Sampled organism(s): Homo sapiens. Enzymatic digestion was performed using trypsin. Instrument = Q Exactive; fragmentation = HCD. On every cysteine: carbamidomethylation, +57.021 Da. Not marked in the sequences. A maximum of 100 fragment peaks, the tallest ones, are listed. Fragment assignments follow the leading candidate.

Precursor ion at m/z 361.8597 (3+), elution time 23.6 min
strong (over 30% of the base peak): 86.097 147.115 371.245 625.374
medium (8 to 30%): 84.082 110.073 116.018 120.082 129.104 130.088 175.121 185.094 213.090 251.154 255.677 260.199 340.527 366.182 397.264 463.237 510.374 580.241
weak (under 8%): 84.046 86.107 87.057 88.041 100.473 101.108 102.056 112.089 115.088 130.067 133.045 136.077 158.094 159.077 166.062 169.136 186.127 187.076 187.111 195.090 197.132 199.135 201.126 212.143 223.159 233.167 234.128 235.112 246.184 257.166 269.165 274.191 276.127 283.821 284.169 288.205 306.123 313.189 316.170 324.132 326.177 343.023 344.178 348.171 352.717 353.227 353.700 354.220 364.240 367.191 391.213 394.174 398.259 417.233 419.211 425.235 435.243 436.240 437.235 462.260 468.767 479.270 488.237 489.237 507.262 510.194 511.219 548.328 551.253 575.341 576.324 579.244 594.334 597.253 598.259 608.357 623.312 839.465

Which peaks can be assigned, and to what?
y1 +K (147.115), y2 +L (260.199), y3 +H (397.264), y3 2+ (199.135), y4 2+ +L (255.677), y5 +D (625.374), y5 2+ (313.189), y7 +DV (839.465), y8 2+ +P (468.767), y1-H2O (129.104), y1-NH3 (130.088), b6-CH4SO (623.312), p-CH4SO 3+ (340.527), int. LHL (364.240), int. DLH (366.182), int. DLHL (479.270), Imm-K-NH3 (84.082), Imm-L/I (86.097), Imm-D (88.041), Imm-K (101.108), Imm-H (110.073)

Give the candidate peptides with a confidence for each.
M[Oxidation]PDVDLHLK
Match confidence: 0.98

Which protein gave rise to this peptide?
Neuroblast differentiation-associated protein AHNAK (AHNAK, Q09666), residues 820 to 828.

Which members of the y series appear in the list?
y1, y2, y3, y4, y5, y7 and y8.

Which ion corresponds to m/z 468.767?
What appears at m/z 468.767 is y8 2+, namely the last 8 residues (PDVDLHLK), charge 2+.